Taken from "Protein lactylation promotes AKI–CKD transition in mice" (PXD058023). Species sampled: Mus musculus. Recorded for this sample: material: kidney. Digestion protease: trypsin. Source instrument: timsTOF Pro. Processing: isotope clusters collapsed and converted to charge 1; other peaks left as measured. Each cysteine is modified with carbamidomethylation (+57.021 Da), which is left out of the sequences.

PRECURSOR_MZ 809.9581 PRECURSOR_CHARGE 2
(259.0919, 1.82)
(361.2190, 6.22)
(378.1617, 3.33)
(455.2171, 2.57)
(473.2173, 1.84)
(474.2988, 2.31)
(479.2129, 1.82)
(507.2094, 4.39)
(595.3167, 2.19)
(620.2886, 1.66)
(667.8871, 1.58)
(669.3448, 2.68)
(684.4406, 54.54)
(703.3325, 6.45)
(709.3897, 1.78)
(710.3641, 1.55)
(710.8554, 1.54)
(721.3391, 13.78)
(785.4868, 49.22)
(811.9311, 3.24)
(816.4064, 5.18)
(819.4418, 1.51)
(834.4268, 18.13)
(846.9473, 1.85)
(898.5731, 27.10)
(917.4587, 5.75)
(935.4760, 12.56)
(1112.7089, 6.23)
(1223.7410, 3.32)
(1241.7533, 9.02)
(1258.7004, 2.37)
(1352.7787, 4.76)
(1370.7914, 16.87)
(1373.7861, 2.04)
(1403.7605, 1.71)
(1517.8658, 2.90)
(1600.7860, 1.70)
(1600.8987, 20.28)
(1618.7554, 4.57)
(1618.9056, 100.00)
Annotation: y3 (361.2190), y4 (474.2988), y6 (684.4406), y7 (785.4868), y8 (898.5731), y9 (1112.7089), y10 (1241.7533), y11 (1370.7914), y12 (1517.8658), b3 (378.1617), b4 (507.2094), b5 (721.3391), b6 (834.4268), b7 (935.4760), b10 (1258.7004), y10-H2O (1223.7410), y11-H2O (1352.7787), b5-H2O (703.3325), b6-H2O (816.4064), b7-H2O (917.4587), a4 (479.2129), p (1618.9056), internal EE (259.0919)
Match: TFEEK[hydroxyisobutyryl]LTPLLSVR [0.90]
Elemental formula: C74H123N17O23
Error: +2.4 ppm
Backbone bonds with an ion: 9 of 12
From protein: Serrate RNA effector molecule homolog (Srrt, Q99MR6)
Organism: Mus musculus
Order taken from the database: P8-L9, S11-R13